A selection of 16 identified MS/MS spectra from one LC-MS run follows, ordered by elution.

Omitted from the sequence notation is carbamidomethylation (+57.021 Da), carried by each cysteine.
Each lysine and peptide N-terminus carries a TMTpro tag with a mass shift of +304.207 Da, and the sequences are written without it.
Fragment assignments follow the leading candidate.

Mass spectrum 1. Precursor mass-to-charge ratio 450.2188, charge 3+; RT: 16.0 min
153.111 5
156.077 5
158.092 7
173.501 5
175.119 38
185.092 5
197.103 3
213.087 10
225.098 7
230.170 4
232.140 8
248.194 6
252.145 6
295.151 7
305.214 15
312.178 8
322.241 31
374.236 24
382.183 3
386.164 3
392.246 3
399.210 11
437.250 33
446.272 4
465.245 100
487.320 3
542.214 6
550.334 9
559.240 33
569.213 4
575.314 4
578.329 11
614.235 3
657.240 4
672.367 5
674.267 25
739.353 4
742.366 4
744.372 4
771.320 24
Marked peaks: b_1 = 465.245; y_1 = 175.119; a_1 = 437.250; y_4 = 559.240; y_5 = 674.267; y_6 = 771.320; whole tag = 305.214; b_2 = 578.329; y_3 = 399.210; internal PD = 213.087; a_2 = 550.334; y_2 = 312.178; y_2-NH3 = 295.151; internal SH = 225.098; y_1-NH3 = 158.092; y_4-NH3 = 542.214; internal PD-CO = 185.092; y_5-NH3 = 657.240; y_3-NH3 = 382.183; y_6 2+ = 386.164; internal SH-CO = 197.103
Peptide matches:
#1 CLPDCSHR (very high)
Modifications: only the fixed ones
Chemical formula: C48[13C]7H90N16[15N]2O17S2
Calculated mass: 1347.6348 Da
Intensity explained: 73%
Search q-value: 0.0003
Measured neutral mass: 1347.635 Da

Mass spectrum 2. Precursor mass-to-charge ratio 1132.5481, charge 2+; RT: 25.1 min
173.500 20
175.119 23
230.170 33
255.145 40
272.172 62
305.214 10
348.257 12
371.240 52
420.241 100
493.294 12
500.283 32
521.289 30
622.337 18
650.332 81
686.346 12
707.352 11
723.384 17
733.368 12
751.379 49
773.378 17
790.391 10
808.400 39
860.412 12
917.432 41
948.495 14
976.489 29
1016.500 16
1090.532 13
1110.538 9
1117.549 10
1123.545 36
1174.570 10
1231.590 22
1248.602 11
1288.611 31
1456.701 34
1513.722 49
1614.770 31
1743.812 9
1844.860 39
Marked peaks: b_1 = 420.241; b_3 = 650.332; y_2 = 272.172; y_3 = 371.240; b_4 = 751.379; y_17 = 1513.722; y_9 = 917.432; y_2-NH3 = 255.145; b_5 = 808.400; y_20 = 1844.860; p-H2O 2+ = 1123.545; y_16 = 1456.701; y_4 = 500.283; y_18 = 1614.770; y_14 = 1288.611; b_2 = 521.289; b_7 = 976.489; y_1 = 175.119; y_13 = 1231.590; a_3 = 622.337; y_7 = 773.378; a_4 = 723.384; y_10 = 1016.500; a_7 = 948.495; b_9 = 1090.532; a_2 = 493.294; b_4-H2O = 733.368; y_6 = 686.346; y_8 = 860.412; b_11 = 1248.602; b_5-H2O = 790.391; y_12 = 1174.570; whole tag = 305.214; y_11 = 1117.549; y_19 = 1743.812
Peptide matches:
#1 DTETGPAGGGTVGSSGEEVPR (very high)
Modifications: only the fixed ones
Chemical formula: C86[13C]7H151N25[15N]2O38
Calculated mass: 2263.0889 Da
Intensity explained: 92%
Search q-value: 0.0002
Measured neutral mass: 2263.082 Da

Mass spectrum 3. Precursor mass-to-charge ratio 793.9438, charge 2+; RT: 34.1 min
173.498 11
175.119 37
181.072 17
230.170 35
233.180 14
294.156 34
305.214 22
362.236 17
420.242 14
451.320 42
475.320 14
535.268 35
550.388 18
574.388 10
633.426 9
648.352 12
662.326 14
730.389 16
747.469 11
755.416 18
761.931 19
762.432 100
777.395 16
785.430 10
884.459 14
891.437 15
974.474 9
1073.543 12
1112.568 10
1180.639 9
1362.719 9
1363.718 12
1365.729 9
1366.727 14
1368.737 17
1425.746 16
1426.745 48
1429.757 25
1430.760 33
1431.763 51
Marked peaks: y_1 = 175.119; whole tag = 305.214; y_7 = 755.416; b_1 = 362.236; b_2 = 475.320; y_8 = 884.459; y_10 = 1112.568; b_3 = 574.388; p-NH3 2+ = 785.430
Peptide matches:
#1 GIVEESVTGVHR (very high)
Modifications: only the fixed ones
Chemical formula: C62[13C]7H116N18[15N]2O22
Calculated mass: 1585.8749 Da
Intensity explained: 18%
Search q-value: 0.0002
Measured neutral mass: 1585.873 Da

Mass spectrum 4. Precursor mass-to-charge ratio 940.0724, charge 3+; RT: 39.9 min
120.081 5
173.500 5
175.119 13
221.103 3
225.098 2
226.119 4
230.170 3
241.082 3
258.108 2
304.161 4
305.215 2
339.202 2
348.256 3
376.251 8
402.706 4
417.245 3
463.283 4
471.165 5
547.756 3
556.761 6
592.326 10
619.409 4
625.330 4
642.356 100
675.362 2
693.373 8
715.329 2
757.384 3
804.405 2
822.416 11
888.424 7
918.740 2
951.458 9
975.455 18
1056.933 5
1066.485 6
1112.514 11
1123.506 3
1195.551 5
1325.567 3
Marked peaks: y_5 = 642.356; y_8 = 975.455; y_1 = 175.119; b_5 = 822.416; y_9 = 1112.514; b_3 = 592.326; b_6 = 951.458; b_4 = 693.373; b_1 = 376.251; y_7 = 888.424; y_9 2+ = 556.761; Imm-F = 120.081; y_10-CH4SO = 1195.551; internal HSMD = 471.165; internal PQ = 226.119; y_5-NH3 = 625.330; b_2 = 463.283; y_2 = 304.161; y_6 = 757.384; y_9-H2O 2+ = 547.756; a_1 = 348.256; y_3 = 417.245; internal PQL = 339.202; b_4-H2O = 675.362; b_5-H2O = 804.405; whole tag = 305.215; internal HS = 225.098
Peptide matches:
#1 ASETEENGSDSFM[+15.9949]HSMDPQLER at M+1 (high)
Modifications: oxidation on M13
Chemical formula: C108[13C]7H178N30[15N]2O46S2
Calculated mass: 2816.2190 Da
Intensity explained: 85%
Measured neutral mass: 2817.195 Da (M+1 peak)

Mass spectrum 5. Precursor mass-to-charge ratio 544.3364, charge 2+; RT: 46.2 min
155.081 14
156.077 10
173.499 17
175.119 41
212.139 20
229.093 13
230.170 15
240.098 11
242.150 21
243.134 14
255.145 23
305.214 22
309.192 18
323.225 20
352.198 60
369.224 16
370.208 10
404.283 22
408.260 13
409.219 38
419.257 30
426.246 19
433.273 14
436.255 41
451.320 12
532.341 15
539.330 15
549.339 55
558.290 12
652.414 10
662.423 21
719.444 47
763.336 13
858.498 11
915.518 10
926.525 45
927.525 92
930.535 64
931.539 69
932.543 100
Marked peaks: y_3-NH3 = 352.198; b_2 = 549.339; b_4 = 719.444; y_1 = 175.119; b_1 = 436.255; y_4-NH3 = 409.219; y_2-NH3 = 255.145; whole tag = 305.214; b_3 = 662.423; y_4 = 426.246; y_3 = 369.224; y_5 = 539.330; a_1 = 408.260; y_6 = 652.414
Peptide matches:
#1 MIIGPPR (high)
#2 MLLGPPR (very low)
I/L variants: identical fragment masses.
Modifications: only the fixed ones
Chemical formula: C43[13C]7H87N11[15N]2O11S
Calculated mass: 1086.6544 Da
Intensity explained: 38%
Measured neutral mass: 1086.658 Da

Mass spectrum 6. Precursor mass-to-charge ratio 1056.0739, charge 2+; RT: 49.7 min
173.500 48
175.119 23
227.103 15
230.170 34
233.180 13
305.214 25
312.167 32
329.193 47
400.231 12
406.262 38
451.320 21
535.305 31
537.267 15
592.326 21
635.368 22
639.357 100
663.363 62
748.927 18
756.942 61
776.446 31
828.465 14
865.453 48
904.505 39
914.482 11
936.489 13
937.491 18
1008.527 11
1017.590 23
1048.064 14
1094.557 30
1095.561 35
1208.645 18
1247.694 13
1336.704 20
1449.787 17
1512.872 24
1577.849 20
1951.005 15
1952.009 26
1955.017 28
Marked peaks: y_7 = 639.357; b_4 = 663.363; y_9 = 865.453; y_3 = 329.193; b_6 = 904.505; b_1 = 406.262; y_12 isotope = 1095.561; y_3-NH3 = 312.167; b_2 = 535.305; b_5 = 776.446; y_12 = 1094.557; whole tag = 305.214; b_7 = 1017.590; y_1 = 175.119; a_4 = 635.368; b_3 = 592.326; internal PE = 227.103; internal PEPAAA = 537.267; y_10 = 936.489; y_4 = 400.231
Peptide matches:
#1 TEGALQISAAPEPAAAPGR (very high)
Modifications: only the fixed ones
Chemical formula: C85[13C]7H152N24[15N]2O30
Calculated mass: 2110.1343 Da
Intensity explained: 60%
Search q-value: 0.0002
Measured neutral mass: 2110.133 Da

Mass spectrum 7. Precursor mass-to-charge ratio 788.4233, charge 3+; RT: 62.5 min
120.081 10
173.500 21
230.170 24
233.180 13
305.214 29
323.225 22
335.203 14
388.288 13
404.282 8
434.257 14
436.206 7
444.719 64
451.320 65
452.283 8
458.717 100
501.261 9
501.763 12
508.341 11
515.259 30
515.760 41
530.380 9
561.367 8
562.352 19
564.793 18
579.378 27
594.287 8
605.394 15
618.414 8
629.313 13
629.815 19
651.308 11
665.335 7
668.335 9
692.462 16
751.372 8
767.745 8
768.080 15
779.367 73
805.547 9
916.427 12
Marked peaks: b_5 2+ = 458.717; b_4 = 779.367; y_1 = 451.320; b_6 2+ = 515.259; whole tag = 305.214; y_2 = 579.378; b_8 2+ isotope = 629.815; y_2-NH3 = 562.352; b_7 2+ = 564.793; y_3 = 692.462; b_1 = 434.257; b_8 2+ = 629.313; b_5 = 916.427; b_3 = 651.308; y_4 = 805.547; a_4 = 751.372; b_2 = 594.287; y_2-H2O = 561.367
Peptide matches:
#1 ECGQHLVEADDLLQK (very high)
Modifications: only the fixed ones
Chemical formula: C89[13C]14H169N23[15N]4O33S
Calculated mass: 2362.2448 Da
Intensity explained: 58%
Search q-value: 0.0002
Measured neutral mass: 2362.248 Da

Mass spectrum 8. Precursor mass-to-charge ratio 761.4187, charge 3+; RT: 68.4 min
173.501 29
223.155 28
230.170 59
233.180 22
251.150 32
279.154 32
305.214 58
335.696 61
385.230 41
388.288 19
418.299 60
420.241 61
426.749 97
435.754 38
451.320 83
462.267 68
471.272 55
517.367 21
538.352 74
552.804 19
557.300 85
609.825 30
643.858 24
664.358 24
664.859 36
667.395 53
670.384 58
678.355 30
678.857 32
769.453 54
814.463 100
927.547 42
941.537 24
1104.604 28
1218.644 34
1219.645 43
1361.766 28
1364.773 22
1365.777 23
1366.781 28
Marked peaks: y_4 = 814.463; b_5-H2O 2+ = 426.749; b_2 = 557.300; y_1 = 451.320; y_2 = 538.352; b_6-H2O 2+ = 462.267; b_1 = 420.241; b_3 2+ = 335.696; b_3 = 670.384; whole tag = 305.214; b_6 2+ = 471.272; b_4 = 769.453; y_3 = 667.395; b_8 isotope = 1219.645; y_5 = 927.547; b_4 2+ = 385.230; b_5 2+ = 435.754; b_8 = 1218.644; b_9 2+ isotope = 678.857; internal HL = 251.150; b_2 2+ = 279.154; b_8 2+ = 609.825; b_9 2+ = 678.355; internal HL-CO = 223.155; b_7 = 1104.604; b_6 = 941.537; b_7 2+ = 552.804
Peptide matches:
#1 DHLVTAYNHLFESK (very high)
Modifications: only the fixed ones
Chemical formula: C92[13C]14H162N22[15N]4O29
Calculated mass: 2281.2352 Da
Intensity explained: 77%
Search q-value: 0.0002
Measured neutral mass: 2281.234 Da

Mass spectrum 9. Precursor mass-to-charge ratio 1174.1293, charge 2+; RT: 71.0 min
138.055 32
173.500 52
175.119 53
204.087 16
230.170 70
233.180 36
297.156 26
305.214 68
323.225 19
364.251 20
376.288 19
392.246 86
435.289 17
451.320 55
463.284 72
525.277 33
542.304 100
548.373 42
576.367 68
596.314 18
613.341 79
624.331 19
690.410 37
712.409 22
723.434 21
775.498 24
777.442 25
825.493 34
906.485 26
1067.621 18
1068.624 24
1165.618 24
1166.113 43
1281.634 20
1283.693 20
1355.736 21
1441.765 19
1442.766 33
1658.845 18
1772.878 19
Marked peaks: y_5 = 542.304; b_1 = 392.246; y_6 = 613.341; b_2 = 463.284; whole tag = 305.214; b_3 = 576.367; y_1 = 175.119; p-NH3 2+ isotope = 1166.113; a_3 = 548.373; b_4 = 690.410; y_8 = 825.493; y_5-NH3 = 525.277; y_14 isotope = 1442.766; internal PAQ = 297.156; b_6 = 906.485; b_5 = 777.442; p-NH3 2+ = 1165.618; y_10 isotope = 1068.624; y_7 = 712.409; a_1 = 364.251; y_12 = 1283.693; y_14 = 1441.765; y_6-NH3 = 596.314; y_10 = 1067.621; a_2 = 435.289
Peptide matches:
#1 SALNSESASELELVAPAQAR (very high)
Modifications: only the fixed ones
Chemical formula: C93[13C]7H168N26[15N]2O36
Calculated mass: 2346.2352 Da
Intensity explained: 70%
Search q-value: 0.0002
Measured neutral mass: 2346.244 Da

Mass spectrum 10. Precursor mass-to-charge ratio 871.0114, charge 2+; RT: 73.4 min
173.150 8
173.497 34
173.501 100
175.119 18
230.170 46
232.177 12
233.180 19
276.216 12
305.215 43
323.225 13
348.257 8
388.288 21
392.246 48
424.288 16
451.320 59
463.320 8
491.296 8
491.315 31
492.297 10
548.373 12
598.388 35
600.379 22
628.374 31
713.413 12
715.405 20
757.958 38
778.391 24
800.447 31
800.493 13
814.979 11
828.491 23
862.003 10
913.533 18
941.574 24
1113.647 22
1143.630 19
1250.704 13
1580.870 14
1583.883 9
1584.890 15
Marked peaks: y_1 = 451.320; b_1 = 392.246; whole tag = 305.215; y_2 = 598.388; b_3 = 628.374; y_4 = 800.447; b_2 = 491.315; b_6 = 941.574; b_5 = 828.491; a_3 = 600.379; y_7 = 1113.647; b_4 = 715.405; b_8 = 1143.630; y_5 = 913.533; a_5 = 800.493; y_8 = 1250.704; y_3 = 713.413; p-H2O 2+ = 862.003; a_2 = 463.320
Peptide matches:
#1 SVHSLISDFK (very high)
Modifications: only the fixed ones
Chemical formula: C67[13C]14H131N15[15N]4O22
Calculated mass: 1740.0067 Da
Intensity explained: 52%
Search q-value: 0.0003
Measured neutral mass: 1740.008 Da

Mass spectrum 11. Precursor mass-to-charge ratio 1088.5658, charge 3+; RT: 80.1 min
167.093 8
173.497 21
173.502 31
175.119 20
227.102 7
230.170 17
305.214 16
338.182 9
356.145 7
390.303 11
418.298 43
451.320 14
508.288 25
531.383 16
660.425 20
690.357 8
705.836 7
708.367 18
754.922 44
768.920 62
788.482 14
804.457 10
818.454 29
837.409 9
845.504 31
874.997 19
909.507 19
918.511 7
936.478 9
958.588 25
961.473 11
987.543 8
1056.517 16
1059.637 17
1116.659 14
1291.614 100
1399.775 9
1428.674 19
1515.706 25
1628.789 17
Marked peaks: y_11 = 1291.614; b_12 2+ = 768.920; b_1 = 418.298; b_5 = 845.504; b_13 2+ = 818.454; b_6 = 958.588; y_13 = 1515.706; y_4 = 508.288; b_3 = 660.425; y_1 = 175.119; b_14 2+ = 874.997; b_15-H2O 2+ = 909.507; y_12 = 1428.674; y_6 = 708.367; y_14 = 1628.789; b_7 = 1059.637; whole tag = 305.214; b_2 = 531.383; b_4 = 788.482; b_8 = 1116.659; y_17 2+ = 961.473; a_1 = 390.303; y_7 = 837.409; y_8 = 936.478; y_2 = 338.182; b_11 = 1399.775; y_6-H2O = 690.357; b_15 2+ = 918.511; y_12-H2O 2+ = 705.836; internal PEE = 356.145; internal PE = 227.102
Peptide matches:
#1 LLEQGITGPEGHVLSHPEEVEAEAVYR (very high)
Modifications: only the fixed ones
Chemical formula: C138[13C]7H228N36[15N]2O47
Calculated mass: 3262.6795 Da
Intensity explained: 79%
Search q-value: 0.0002
Measured neutral mass: 3262.676 Da

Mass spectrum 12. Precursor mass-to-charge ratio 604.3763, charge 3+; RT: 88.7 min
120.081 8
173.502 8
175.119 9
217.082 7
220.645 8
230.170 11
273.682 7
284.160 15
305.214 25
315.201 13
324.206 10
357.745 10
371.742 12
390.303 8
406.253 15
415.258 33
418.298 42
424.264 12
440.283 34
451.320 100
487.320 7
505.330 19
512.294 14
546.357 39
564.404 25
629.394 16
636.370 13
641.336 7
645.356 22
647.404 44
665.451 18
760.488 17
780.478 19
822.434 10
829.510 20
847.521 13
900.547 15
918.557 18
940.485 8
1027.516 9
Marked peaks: y_1 = 451.320; b_3 = 647.404; b_1 = 418.298; b_2 = 546.357; y_2 = 564.404; whole tag = 305.214; b_5-H2O = 829.510; y_4 = 780.478; y_3 = 665.451; b_6 = 918.557; b_4 = 760.488; b_3-H2O = 629.394; b_6-H2O = 900.547; b_5 = 847.521; a_1 = 390.303; internal DT = 217.082
Peptide matches:
#1 IQTLSAIDTIK (very high)
Modifications: only the fixed ones
Chemical formula: C69[13C]14H145N15[15N]4O24
Calculated mass: 1810.1061 Da
Intensity explained: 57%
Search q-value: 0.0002
Measured neutral mass: 1810.107 Da

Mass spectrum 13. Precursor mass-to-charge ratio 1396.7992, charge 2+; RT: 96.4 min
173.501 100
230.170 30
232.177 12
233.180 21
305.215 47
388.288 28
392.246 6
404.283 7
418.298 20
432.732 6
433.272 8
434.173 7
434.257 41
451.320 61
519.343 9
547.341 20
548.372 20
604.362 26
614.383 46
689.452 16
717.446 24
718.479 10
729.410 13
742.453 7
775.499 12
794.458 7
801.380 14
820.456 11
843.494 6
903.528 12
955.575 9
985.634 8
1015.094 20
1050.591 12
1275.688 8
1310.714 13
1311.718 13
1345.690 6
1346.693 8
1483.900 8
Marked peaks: y_1 = 451.320; whole tag = 305.215; y_2 = 614.383; b_1 = 434.257; b_3 = 604.362; b_4 = 717.446; b_2 = 547.341; a_4 = 689.452; y_8 isotope = 1311.718; y_8 = 1310.714; y_3 = 729.410; b_6 = 1050.591; b_5 = 903.528; y_5 = 955.575; a_2 = 519.343
Peptide matches:
#1 EIGLWFKPEELIDYK (very high)
Modifications: only the fixed ones
Chemical formula: C115[13C]21H209N21[15N]6O34
Calculated mass: 2791.5982 Da
Intensity explained: 48%
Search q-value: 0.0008
Measured neutral mass: 2791.584 Da

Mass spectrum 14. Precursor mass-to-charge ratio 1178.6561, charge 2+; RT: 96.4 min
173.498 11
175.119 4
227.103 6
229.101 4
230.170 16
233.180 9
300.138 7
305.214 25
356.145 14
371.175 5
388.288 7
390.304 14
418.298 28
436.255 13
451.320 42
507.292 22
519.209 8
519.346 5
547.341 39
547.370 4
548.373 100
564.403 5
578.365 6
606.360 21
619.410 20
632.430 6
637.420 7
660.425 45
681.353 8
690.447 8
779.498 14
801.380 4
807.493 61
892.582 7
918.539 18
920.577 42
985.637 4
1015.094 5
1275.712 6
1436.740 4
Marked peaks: y_2 = 548.373; b_4 = 807.493; b_3 = 660.425; b_5 = 920.577; y_1 = 451.320; b_2 = 547.341; b_1 = 418.298; whole tag = 305.214; y_3 = 619.410; y_6 = 918.539; internal PEE = 356.145; a_4 = 779.498; a_1 = 390.304; y_4 = 690.447; internal PEEY = 519.209; a_5 = 892.582; internal PMA = 300.138; a_3 = 632.430; internal PE = 227.103; b_8 = 1275.712; internal PMAA = 371.175; a_2 = 519.346; y_10 = 1436.740; internal PM = 229.101
Peptide matches:
#1 LELFLPEEYPMAAPK (very high)
Modifications: only the fixed ones
Chemical formula: C99[13C]14H176N18[15N]4O29S
Calculated mass: 2355.3045 Da
Intensity explained: 79%
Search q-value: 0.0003
Measured neutral mass: 2355.298 Da

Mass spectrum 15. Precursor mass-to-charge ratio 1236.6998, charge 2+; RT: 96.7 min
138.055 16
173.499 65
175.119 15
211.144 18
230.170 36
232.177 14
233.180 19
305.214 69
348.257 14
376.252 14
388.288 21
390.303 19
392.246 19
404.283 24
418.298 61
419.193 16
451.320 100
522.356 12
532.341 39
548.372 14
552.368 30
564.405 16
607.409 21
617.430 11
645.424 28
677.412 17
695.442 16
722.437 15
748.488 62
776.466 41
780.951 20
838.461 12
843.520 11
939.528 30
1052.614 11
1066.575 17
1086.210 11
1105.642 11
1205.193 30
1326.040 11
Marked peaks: y_1 = 451.320; whole tag = 305.214; y_4 = 748.488; b_1 = 418.298; b_4 = 776.466; b_2 = 532.341; b_5 = 939.528; y_2 = 552.368; b_3 = 645.424; a_1 = 390.303; a_3 = 617.430; y_7 = 1105.642; b_6 = 1052.614
Peptide matches:
#1 LNLMYIDSIDLEPVTK (very high)
Modifications: only the fixed ones
Chemical formula: C100[13C]14H188N20[15N]4O33S
Calculated mass: 2471.3842 Da
Intensity explained: 50%
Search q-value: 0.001
Measured neutral mass: 2471.385 Da

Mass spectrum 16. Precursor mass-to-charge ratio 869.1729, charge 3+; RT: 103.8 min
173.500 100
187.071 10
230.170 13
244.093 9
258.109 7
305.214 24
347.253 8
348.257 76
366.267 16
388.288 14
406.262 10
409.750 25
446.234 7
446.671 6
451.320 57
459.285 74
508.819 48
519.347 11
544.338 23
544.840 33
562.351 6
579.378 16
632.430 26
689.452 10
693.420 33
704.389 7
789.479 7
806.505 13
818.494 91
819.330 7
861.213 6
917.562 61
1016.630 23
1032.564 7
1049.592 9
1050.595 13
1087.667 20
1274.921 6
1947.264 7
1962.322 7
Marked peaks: b_5 = 818.494; b_6 = 917.562; y_1 = 451.320; y_3 = 693.420; b_3 = 632.430; whole tag = 305.214; b_7 = 1016.630; b_8 = 1087.667; y_2 = 579.378; y_4 = 806.505; b_2 = 519.347; b_4 = 689.452; internal GE = 187.071; b_1 = 406.262; y_6 = 1049.592; internal NE = 244.093; y_4-NH3 = 789.479; y_6-NH3 = 1032.564; internal GEA = 258.109; y_2-NH3 = 562.351
Peptide matches:
#1 TLLGEVVALGEAVNELNQK (very high)
Modifications: only the fixed ones
Chemical formula: C103[13C]14H199N25[15N]4O36
Calculated mass: 2604.4984 Da
Intensity explained: 48%
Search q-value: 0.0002
Measured neutral mass: 2604.497 Da

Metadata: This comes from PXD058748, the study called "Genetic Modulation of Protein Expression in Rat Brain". Sampled organism(s): Rattus norvegicus. Sample details: material: whole brain. The protein sample was treated with trypsin for digestion. Setup: Orbitrap Fusion, HCD.